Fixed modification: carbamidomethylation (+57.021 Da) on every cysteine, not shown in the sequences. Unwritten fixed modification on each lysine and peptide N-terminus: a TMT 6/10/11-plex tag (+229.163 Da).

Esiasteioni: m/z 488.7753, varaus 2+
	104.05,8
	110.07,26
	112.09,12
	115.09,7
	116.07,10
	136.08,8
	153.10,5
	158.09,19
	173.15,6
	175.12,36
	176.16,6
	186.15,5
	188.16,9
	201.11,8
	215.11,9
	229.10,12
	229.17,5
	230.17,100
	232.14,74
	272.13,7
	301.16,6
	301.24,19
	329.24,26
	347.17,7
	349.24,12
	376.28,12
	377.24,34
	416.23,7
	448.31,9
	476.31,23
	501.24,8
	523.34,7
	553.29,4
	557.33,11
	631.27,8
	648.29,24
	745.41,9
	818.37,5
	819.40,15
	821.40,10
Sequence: FVPGN[Deamidated]GR [99%]
Calculated mass: 975.5341 Da; Mass error: +2.0 ppm; Protein match: CD5 molecule like (CD5L, A6QNW7); Residues: 400-406; Neutral mass: 975.536 Da; Order taken from the database: P3-G4
Peak assignments: imm. R-NH3 = 112.09, y(1)-NH3 = 158.09, y(1) = 175.12, y(2)-NH3 = 215.11, intact tag = 230.17, y(2) = 232.14, y(3) = 347.17, a(1) = 349.24, b(1) = 377.24, a(2) = 448.31, b(2) = 476.31, y(5) = 501.24, b(5) = 745.41

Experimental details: Sample source (organism): Bos taurus. Conditions of this sample: strain: Holstein; material: blood plasma. Cleaved with trypsin. Spectra were acquired on Q Exactive Plus.